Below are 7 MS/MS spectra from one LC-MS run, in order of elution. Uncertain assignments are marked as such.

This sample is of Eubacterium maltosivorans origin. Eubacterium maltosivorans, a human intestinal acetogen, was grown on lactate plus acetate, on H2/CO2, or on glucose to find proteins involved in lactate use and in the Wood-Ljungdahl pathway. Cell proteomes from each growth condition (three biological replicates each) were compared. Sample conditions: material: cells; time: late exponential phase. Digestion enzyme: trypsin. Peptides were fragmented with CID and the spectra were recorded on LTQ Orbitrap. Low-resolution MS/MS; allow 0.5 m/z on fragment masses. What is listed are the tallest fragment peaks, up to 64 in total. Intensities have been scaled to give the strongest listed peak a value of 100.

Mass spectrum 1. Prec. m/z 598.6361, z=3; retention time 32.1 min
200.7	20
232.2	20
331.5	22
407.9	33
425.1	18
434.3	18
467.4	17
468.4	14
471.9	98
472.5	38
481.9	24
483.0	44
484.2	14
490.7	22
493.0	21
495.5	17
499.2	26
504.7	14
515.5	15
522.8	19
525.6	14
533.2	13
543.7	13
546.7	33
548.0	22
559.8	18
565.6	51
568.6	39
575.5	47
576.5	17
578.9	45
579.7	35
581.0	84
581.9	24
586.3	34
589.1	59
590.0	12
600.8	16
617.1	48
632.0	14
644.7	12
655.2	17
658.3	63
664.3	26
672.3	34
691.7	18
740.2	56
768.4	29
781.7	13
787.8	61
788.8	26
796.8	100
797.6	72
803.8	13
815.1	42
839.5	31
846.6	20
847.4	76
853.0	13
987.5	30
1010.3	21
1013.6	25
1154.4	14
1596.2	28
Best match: VTDYGTVDKPPKMEGR with an M+1 precursor
ID confidence: moderate
Fragment matches:
200.7	20	unknown
232.2	20	y2
331.5	22	unknown
407.9	33	y7++
425.1	18	unknown
434.3	18	unknown
467.4	17	unknown
468.4	14	unknown
471.9	98	y8++
472.5	38	unknown
481.9	24	unknown
483.0	44	unknown
484.2	14	unknown
490.7	22	b9++
493.0	21	unknown
495.5	17	unknown
499.2	26	unknown
504.7	14	unknown
515.5	15	unknown
522.8	19	unknown
525.6	14	unknown
533.2	13	unknown
543.7	13	unknown
546.7	33	unknown
548.0	22	unknown
559.8	18	unknown
565.6	51	y15+++
568.6	39	unknown
575.5	47	unknown
576.5	17	unknown
578.9	45	y10++
579.7	35	unknown
581.0	84	unknown
581.9	24	unknown
586.3	34	unknown
589.1	59	unknown
590.0	12	unknown
600.8	16	unknown
617.1	48	unknown
632.0	14	unknown
644.7	12	unknown
655.2	17	unknown
658.3	63	y12++
664.3	26	unknown
672.3	34	unknown
691.7	18	unknown
740.2	56	unknown
768.4	29	unknown
781.7	13	b14++
787.8	61	unknown
788.8	26	unknown
796.8	100	y14++
797.6	72	unknown
803.8	13	unknown
815.1	42	unknown
839.5	31	unknown
846.6	20	unknown
847.4	76	y15++
853.0	13	unknown
987.5	30	unknown
1010.3	21	unknown
1013.6	25	unknown
1154.4	14	unknown
1596.2	28	unknown

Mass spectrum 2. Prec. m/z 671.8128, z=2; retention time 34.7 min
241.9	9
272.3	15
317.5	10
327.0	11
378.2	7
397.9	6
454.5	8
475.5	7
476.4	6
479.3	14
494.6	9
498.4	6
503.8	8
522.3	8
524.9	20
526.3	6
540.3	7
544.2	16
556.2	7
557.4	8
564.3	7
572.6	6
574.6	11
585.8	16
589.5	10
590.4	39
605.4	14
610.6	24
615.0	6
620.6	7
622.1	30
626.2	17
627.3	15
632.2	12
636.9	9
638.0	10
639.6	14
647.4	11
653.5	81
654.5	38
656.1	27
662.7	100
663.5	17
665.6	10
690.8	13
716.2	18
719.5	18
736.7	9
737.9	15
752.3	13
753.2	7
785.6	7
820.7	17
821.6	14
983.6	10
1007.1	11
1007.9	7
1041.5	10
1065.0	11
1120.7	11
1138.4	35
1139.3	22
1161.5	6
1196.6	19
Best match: GDEGYTESSVIGK with an M+1 precursor
ID confidence: very high
Backbone bonds with an ion: 6 of 12
Protein match: Penicillin-binding transpeptidase domain-containing protein (CPZ25_003095, A0A4P9C4U1)
Fragment matches:
241.9	9	unknown
272.3	15	unknown
317.5	10	y3
327.0	11	unknown
378.2	7	unknown
397.9	6	unknown
454.5	8	unknown
475.5	7	unknown
476.4	6	unknown
479.3	14	unknown
494.6	9	unknown
498.4	6	unknown
503.8	8	unknown
522.3	8	b5
524.9	20	unknown
526.3	6	unknown
540.3	7	unknown
544.2	16	unknown
556.2	7	unknown
557.4	8	unknown
564.3	7	unknown
572.6	6	y6-H2O
574.6	11	unknown
585.8	16	unknown
589.5	10	unknown
590.4	39	y6
605.4	14	b6-H2O
610.6	24	unknown
615.0	6	unknown
620.6	7	unknown
622.1	30	unknown
626.2	17	unknown
627.3	15	unknown
632.2	12	unknown
636.9	9	unknown
638.0	10	unknown
639.6	14	unknown
647.4	11	unknown
653.5	81	unknown
654.5	38	unknown
656.1	27	unknown
662.7	100	parent-H2O++
663.5	17	unknown
665.6	10	unknown
690.8	13	unknown
716.2	18	unknown
719.5	18	y7
736.7	9	unknown
737.9	15	unknown
752.3	13	b7
753.2	7	b7 isotope
785.6	7	unknown
820.7	17	y8
821.6	14	unknown
983.6	10	y9
1007.1	11	unknown
1007.9	7	unknown
1041.5	10	unknown
1065.0	11	unknown
1120.7	11	b11-H2O
1138.4	35	b11
1139.3	22	b11 isotope
1161.5	6	unknown
1196.6	19	unknown

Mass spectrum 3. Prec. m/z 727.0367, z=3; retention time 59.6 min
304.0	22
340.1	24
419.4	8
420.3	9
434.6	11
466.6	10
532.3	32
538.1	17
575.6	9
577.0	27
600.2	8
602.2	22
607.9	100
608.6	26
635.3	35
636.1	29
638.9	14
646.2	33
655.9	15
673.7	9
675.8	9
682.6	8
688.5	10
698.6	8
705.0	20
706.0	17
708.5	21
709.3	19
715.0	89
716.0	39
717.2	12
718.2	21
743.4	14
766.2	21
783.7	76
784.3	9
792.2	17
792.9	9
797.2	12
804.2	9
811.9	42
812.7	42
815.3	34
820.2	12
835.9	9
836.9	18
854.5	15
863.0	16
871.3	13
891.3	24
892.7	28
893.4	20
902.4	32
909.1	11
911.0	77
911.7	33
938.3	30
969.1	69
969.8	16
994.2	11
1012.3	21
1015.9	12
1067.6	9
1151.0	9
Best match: ELDPTGPAQPIEKN(+0.98)GVIDER
ID confidence: low
Competing matches: ELDPTGPAQPIEKNGVIDER with an M+1 precursor [very low]; ELDPTGPAQ(+0.98)PIEKNGVIDER [very low]
Protein match: CO-methylating acetyl-CoA synthase (cdhC, A0A4P9CC37)
Fragment matches for the first candidate:
304.0	22	y2
340.1	24	b3-H2O
419.4	8	y3
420.3	9	unknown
434.6	11	unknown
466.6	10	unknown
532.3	32	y4
538.1	17	unknown
575.6	9	unknown
577.0	27	unknown
600.2	8	unknown
602.2	22	unknown
607.9	100	unknown
608.6	26	unknown
635.3	35	unknown
636.1	29	unknown
638.9	14	unknown
646.2	33	unknown
655.9	15	unknown
673.7	9	unknown
675.8	9	unknown
682.6	8	unknown
688.5	10	y6
698.6	8	unknown
705.0	20	unknown
706.0	17	unknown
708.5	21	unknown
709.3	19	unknown
715.0	89	unknown
716.0	39	unknown
717.2	12	unknown
718.2	21	unknown
743.4	14	unknown
766.2	21	unknown
783.7	76	y14++
784.3	9	unknown
792.2	17	unknown
792.9	9	unknown
797.2	12	unknown
804.2	9	unknown
811.9	42	unknown
812.7	42	unknown
815.3	34	unknown
820.2	12	unknown
835.9	9	unknown
836.9	18	unknown
854.5	15	unknown
863.0	16	y16++
871.3	13	unknown
891.3	24	b9-H2O
892.7	28	unknown
893.4	20	unknown
902.4	32	unknown
909.1	11	unknown
911.0	77	unknown
911.7	33	y17++
938.3	30	unknown
969.1	69	y18++
969.8	16	unknown
994.2	11	b19-H2O++
1012.3	21	unknown
1015.9	12	unknown
1067.6	9	unknown
1151.0	9	unknown

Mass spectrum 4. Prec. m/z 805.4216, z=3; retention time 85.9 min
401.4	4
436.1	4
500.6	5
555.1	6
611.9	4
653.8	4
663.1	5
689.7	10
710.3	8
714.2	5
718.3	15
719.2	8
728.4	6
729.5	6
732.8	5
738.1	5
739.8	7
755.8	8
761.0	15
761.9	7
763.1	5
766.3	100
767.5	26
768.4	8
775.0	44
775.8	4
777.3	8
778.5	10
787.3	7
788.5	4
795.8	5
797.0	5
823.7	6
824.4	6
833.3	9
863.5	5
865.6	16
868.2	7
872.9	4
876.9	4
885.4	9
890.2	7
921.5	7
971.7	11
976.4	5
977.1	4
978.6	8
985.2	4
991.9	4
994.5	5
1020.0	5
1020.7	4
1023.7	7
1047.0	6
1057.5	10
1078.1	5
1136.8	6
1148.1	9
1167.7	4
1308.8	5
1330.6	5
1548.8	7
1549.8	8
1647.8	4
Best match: C(+71.04)EAAQAAGRFDDEIVPVPVKVK with an M+1 precursor
ID confidence: moderate
Fragment matches:
401.4	4	unknown
436.1	4	unknown
500.6	5	unknown
555.1	6	unknown
611.9	4	y11++
653.8	4	b12++
663.1	5	unknown
689.7	10	unknown
710.3	8	unknown
714.2	5	unknown
718.3	15	b13++
719.2	8	unknown
728.4	6	unknown
729.5	6	unknown
732.8	5	unknown
738.1	5	unknown
739.8	7	unknown
755.8	8	unknown
761.0	15	unknown
761.9	7	unknown
763.1	5	unknown
766.3	100	y7
767.5	26	unknown
768.4	8	unknown
775.0	44	b14++
775.8	4	unknown
777.3	8	unknown
778.5	10	unknown
787.3	7	unknown
788.5	4	unknown
795.8	5	unknown
797.0	5	unknown
823.7	6	unknown
824.4	6	b15++
833.3	9	unknown
863.5	5	unknown
865.6	16	y8
868.2	7	unknown
872.9	4	b16++
876.9	4	unknown
885.4	9	y16++
890.2	7	unknown
921.5	7	unknown
971.7	11	unknown
976.4	5	unknown
977.1	4	unknown
978.6	8	y9
985.2	4	unknown
991.9	4	unknown
994.5	5	unknown
1020.0	5	y19++
1020.7	4	unknown
1023.7	7	unknown
1047.0	6	unknown
1057.5	10	unknown
1078.1	5	unknown
1136.8	6	unknown
1148.1	9	unknown
1167.7	4	unknown
1308.8	5	unknown
1330.6	5	unknown
1548.8	7	b14
1549.8	8	b14 isotope
1647.8	4	b15

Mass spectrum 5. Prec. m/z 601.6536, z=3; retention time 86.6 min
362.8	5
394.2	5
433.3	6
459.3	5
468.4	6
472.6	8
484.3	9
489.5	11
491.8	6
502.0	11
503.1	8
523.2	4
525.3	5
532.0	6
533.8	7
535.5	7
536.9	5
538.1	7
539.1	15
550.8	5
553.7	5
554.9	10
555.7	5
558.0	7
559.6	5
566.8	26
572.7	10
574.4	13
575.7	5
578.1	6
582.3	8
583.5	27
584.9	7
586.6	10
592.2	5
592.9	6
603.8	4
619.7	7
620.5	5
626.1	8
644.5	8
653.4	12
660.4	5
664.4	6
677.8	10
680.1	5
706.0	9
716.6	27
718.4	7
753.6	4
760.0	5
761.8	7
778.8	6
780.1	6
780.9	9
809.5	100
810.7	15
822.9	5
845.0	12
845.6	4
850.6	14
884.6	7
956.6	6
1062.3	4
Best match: LAGEIMDALNNSGAAVKK with an M+1 precursor
ID confidence: low
Fragment matches:
362.8	5	unknown
394.2	5	unknown
433.3	6	unknown
459.3	5	unknown
468.4	6	unknown
472.6	8	unknown
484.3	9	b5
489.5	11	unknown
491.8	6	unknown
502.0	11	unknown
503.1	8	unknown
523.2	4	unknown
525.3	5	unknown
532.0	6	unknown
533.8	7	unknown
535.5	7	unknown
536.9	5	y11++
538.1	7	unknown
539.1	15	unknown
550.8	5	unknown
553.7	5	unknown
554.9	10	unknown
555.7	5	unknown
558.0	7	unknown
559.6	5	unknown
566.8	26	unknown
572.7	10	unknown
574.4	13	unknown
575.7	5	unknown
578.1	6	unknown
582.3	8	unknown
583.5	27	unknown
584.9	7	unknown
586.6	10	unknown
592.2	5	unknown
592.9	6	unknown
603.8	4	unknown
619.7	7	unknown
620.5	5	unknown
626.1	8	unknown
644.5	8	unknown
653.4	12	unknown
660.4	5	y7
664.4	6	unknown
677.8	10	unknown
680.1	5	unknown
706.0	9	b15-H2O++
716.6	27	y14++
718.4	7	unknown
753.6	4	unknown
760.0	5	unknown
761.8	7	unknown
778.8	6	unknown
780.1	6	unknown
780.9	9	y15++
809.5	100	y16++
810.7	15	unknown
822.9	5	unknown
845.0	12	y17++
845.6	4	unknown
850.6	14	unknown
884.6	7	unknown
956.6	6	unknown
1062.3	4	unknown

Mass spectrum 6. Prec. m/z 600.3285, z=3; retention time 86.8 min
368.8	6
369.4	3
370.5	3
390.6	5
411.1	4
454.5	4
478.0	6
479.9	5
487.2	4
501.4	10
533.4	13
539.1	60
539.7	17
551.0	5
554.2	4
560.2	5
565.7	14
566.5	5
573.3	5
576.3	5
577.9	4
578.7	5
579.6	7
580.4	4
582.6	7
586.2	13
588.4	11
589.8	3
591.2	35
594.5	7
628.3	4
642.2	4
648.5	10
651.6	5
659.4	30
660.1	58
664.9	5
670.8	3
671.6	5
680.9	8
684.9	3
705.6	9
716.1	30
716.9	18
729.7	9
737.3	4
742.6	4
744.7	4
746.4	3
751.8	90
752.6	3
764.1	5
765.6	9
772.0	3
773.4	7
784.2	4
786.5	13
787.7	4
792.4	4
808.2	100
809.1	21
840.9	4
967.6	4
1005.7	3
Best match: AIIAIHDTTLGPALGGTR, carrying a sodium ion in place of a proton (+21.982 Da) at an undetermined site
ID confidence: high
Protein match: Glu/Leu/Phe/Val dehydrogenase (CPZ25_019405, A0A4P9CF56)
Fragment matches:
368.8	6	unknown
369.4	3	b4
370.5	3	unknown
390.6	5	unknown
411.1	4	unknown
454.5	4	unknown
478.0	6	unknown
479.9	5	unknown
487.2	4	unknown
501.4	10	y15+++
533.4	13	unknown
539.1	60	y16+++
539.7	17	unknown
551.0	5	unknown
554.2	4	unknown
560.2	5	unknown
565.7	14	unknown
566.5	5	unknown
573.3	5	unknown
576.3	5	unknown
577.9	4	unknown
578.7	5	unknown
579.6	7	unknown
580.4	4	unknown
582.6	7	unknown
586.2	13	unknown
588.4	11	unknown
589.8	3	unknown
591.2	35	y12++
594.5	7	unknown
628.3	4	unknown
642.2	4	unknown
648.5	10	unknown
651.6	5	unknown
659.4	30	y13++
660.1	58	unknown
664.9	5	unknown
670.8	3	unknown
671.6	5	unknown
680.9	8	unknown
684.9	3	unknown
705.6	9	b14++
716.1	30	y14++
716.9	18	unknown
729.7	9	unknown
737.3	4	unknown
742.6	4	unknown
744.7	4	unknown
746.4	3	unknown
751.8	90	y15++
752.6	3	unknown
764.1	5	unknown
765.6	9	unknown
772.0	3	unknown
773.4	7	unknown
784.2	4	unknown
786.5	13	unknown
787.7	4	unknown
792.4	4	unknown
808.2	100	y16++
809.1	21	unknown
840.9	4	unknown
967.6	4	unknown
1005.7	3	unknown

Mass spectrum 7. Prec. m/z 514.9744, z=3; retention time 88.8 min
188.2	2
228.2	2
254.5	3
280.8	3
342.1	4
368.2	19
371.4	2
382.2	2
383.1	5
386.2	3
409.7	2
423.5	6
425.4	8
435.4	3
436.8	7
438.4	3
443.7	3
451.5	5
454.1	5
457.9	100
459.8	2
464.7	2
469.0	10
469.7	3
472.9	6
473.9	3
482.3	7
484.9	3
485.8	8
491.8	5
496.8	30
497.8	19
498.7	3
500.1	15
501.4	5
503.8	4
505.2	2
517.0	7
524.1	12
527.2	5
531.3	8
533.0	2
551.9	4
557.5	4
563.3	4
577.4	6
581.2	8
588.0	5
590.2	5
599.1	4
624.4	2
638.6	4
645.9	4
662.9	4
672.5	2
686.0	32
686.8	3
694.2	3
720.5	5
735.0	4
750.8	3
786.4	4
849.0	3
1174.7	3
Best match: ATPVIVINPGHLVGR
ID confidence: very high
Backbone bonds with an ion: 4 of 14
Protein match: MurNAc-LAA domain-containing protein (CPZ25_009740, A0A4P9C869)
Cleavage: one end was not made by the enzyme
Fragment matches:
188.2	2	unknown
228.2	2	unknown
254.5	3	unknown
280.8	3	unknown
342.1	4	unknown
368.2	19	y7++
371.4	2	unknown
382.2	2	unknown
383.1	5	unknown
386.2	3	unknown
409.7	2	unknown
423.5	6	unknown
425.4	8	unknown
435.4	3	unknown
436.8	7	unknown
438.4	3	unknown
443.7	3	unknown
451.5	5	unknown
454.1	5	unknown
457.9	100	y13+++
459.8	2	unknown
464.7	2	unknown
469.0	10	unknown
469.7	3	unknown
472.9	6	unknown
473.9	3	unknown
482.3	7	b5
484.9	3	unknown
485.8	8	unknown
491.8	5	unknown
496.8	30	unknown
497.8	19	unknown
498.7	3	unknown
500.1	15	unknown
501.4	5	unknown
503.8	4	unknown
505.2	2	unknown
517.0	7	unknown
524.1	12	unknown
527.2	5	unknown
531.3	8	y10++
533.0	2	unknown
551.9	4	unknown
557.5	4	unknown
563.3	4	unknown
577.4	6	unknown
581.2	8	unknown
588.0	5	unknown
590.2	5	unknown
599.1	4	unknown
624.4	2	unknown
638.6	4	unknown
645.9	4	unknown
662.9	4	unknown
672.5	2	unknown
686.0	32	y13++
686.8	3	unknown
694.2	3	unknown
720.5	5	unknown
735.0	4	unknown
750.8	3	unknown
786.4	4	unknown
849.0	3	unknown
1174.7	3	y11